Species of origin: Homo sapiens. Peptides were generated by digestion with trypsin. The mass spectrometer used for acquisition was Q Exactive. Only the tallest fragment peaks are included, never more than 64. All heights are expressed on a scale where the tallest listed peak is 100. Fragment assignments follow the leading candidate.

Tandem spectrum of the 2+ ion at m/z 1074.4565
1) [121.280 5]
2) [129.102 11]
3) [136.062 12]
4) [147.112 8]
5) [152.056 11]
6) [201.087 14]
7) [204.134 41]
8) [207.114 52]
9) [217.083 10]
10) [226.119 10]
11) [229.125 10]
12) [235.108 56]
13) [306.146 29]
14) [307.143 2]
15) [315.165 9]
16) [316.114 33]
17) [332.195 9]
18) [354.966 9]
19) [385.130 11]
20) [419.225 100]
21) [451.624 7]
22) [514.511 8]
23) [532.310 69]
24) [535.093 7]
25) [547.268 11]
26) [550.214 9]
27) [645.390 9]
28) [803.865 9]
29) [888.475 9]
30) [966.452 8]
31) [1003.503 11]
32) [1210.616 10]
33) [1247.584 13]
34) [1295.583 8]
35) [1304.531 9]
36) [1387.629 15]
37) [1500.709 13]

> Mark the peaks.
y1 +K (147.11), y2 +G (204.13), y3 +Q (332.20), y4 +S (419.23), y5 +L (532.31), y6 +I (645.39), y8 +DQ (888.48), y9 +D (1003.50), y11 +DE (1247.58), b2 +SF (235.11), b3 +A (306.15), b5 +ED (550.21), y1-H2O (129.10), y3-NH3 (315.17), y13-H3PO4 (1387.63), y14-H3PO4 (1500.71), a2 (207.11), int(AE) (201.09), int(AED) (316.11)

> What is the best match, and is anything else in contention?
SFAEDIS(ph)ADEDDQILSQGK
Estimated confidence: 0.99

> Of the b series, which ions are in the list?
b2, b3 and b5.

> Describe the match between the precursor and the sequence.
m/z calculated: 1074.4545. Resulting error: +1.9 ppm.

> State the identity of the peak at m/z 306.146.
The ion at m/z 306.146 is b3, corresponding to the first 3 residues (SFA), charge 1+.